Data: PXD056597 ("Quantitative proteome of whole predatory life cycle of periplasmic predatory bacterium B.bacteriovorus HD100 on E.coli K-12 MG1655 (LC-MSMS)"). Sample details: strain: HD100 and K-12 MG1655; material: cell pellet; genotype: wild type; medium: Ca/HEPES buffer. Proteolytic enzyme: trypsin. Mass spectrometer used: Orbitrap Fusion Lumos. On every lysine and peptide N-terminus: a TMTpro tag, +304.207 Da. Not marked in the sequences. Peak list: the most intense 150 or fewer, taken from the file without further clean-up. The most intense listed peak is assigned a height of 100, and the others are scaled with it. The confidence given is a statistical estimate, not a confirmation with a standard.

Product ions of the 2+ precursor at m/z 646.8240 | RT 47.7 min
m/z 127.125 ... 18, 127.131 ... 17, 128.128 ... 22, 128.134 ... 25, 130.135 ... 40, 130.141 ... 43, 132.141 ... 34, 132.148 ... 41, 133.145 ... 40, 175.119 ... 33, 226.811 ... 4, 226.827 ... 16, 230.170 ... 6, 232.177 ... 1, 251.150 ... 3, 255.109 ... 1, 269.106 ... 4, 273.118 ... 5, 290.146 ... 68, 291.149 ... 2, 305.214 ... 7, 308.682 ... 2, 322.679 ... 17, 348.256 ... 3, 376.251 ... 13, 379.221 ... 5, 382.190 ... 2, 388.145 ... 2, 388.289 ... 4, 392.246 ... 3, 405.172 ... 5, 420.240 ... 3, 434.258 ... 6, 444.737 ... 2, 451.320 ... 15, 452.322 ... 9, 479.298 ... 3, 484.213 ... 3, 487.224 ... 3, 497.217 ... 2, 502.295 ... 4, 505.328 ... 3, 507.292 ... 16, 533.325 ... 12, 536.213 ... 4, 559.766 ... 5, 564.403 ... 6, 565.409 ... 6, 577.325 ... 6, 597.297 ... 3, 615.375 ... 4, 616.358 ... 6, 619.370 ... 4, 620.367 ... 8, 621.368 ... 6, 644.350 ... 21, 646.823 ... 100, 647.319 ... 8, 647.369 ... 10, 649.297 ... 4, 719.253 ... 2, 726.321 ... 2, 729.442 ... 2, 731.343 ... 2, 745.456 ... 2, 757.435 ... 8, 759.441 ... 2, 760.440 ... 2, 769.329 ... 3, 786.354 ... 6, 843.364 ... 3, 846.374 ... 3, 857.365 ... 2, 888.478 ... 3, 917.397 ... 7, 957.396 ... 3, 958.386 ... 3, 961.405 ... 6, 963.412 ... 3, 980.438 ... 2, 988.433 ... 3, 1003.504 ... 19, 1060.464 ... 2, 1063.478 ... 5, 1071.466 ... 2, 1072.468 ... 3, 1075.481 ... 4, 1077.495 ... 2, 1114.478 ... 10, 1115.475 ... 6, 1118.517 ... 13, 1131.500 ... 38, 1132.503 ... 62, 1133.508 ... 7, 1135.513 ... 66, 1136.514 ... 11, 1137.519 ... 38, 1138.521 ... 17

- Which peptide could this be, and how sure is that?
  AMHLMDDR 99%

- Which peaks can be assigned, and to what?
  646.823 [p^2], 290.146 [y2], 130.141 [reporter ion], 132.148 [reporter ion], 133.145 [reporter ion], 130.135 [reporter ion], 132.141 [reporter ion], 175.119 [y1], 128.134 [reporter ion], 128.128 [reporter ion], 644.350 [b3], 1003.504 [b6], 127.125 [reporter ion], 127.131 [reporter ion], 507.292 [b2], 376.251 [b1], 757.435 [b4], 647.319 [p^2 isotope], 917.397 [y7], 305.214 [cleaved tag], 786.354 [y6], 616.358 [a3], 405.172 [y3], 379.221 [b4^2], 273.118 [y2-17], 559.766 [b7^2], 649.297 [y5], 536.213 [y4], 348.256 [a1], 888.478 [b5], 479.298 [a2], 769.329 [y6-17], 497.217 [internal HLMD], 729.442 [a4], 388.145 [y3-17], 291.149 [y2 isotope], 382.190 [internal MHL], 444.737 [b5^2]

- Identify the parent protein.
  Glutaredoxin (grxC, Q6MNE8), residues 32 to 39.